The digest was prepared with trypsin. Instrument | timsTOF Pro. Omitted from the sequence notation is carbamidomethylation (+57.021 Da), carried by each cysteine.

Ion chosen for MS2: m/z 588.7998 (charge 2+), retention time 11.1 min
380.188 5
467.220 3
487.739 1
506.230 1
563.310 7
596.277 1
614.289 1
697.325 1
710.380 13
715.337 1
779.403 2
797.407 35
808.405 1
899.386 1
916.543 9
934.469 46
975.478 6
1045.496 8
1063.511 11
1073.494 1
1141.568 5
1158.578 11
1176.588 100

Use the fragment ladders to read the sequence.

The neutral mass is 1175.585 Da for the 2+ precursor at m/z 588.7998.

y series (read from the C-terminus; start 19.018, water plus a proton):
y(n) 563.310: +544.292 = a gap that this step does not resolve
y(n) 710.380: +147.070 = F
y(n) 797.407: +87.027 = S
y(n) 934.469: +137.062 = H
y(n) 1063.511: +129.042 = E
Between the last y ion and the whole peptide (MH+): 113.08 = L/I

b fragments, read from the N-terminus, starting with one proton (1.007):
b(n) 380.188: +379.181 = a gap that this step does not resolve
b(n) 467.220: +87.032 = S
b(n) 614.289: +147.069 = F
b(n) 715.337: +101.048 = T
Mass difference, last b ion to MH+ minus H2O: 443.24 = a gap that this step does not resolve

Sequence with mass gaps: LEHSFT<gap 443.24>. L = Leu or Ile.

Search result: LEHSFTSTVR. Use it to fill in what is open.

443.24: STVR, 443.249 by calculation
Peptide mass: 1175.593 Da (calculated).

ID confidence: almost certain, 99%
Fragment ions: {"563.310": "y(5)", "710.380": "y(6)", "797.407": "y(7)", "934.469": "y(8)", "1063.511": "y(9)", "380.188": "b(3)", "467.220": "b(4)", "614.289": "b(5)", "715.337": "b(6)", "779.403": "y(7)-H2O", "1045.496": "y(9)-H2O", "596.277": "b(5)-H2O", "697.325": "b(6)-H2O", "1176.588": "p"}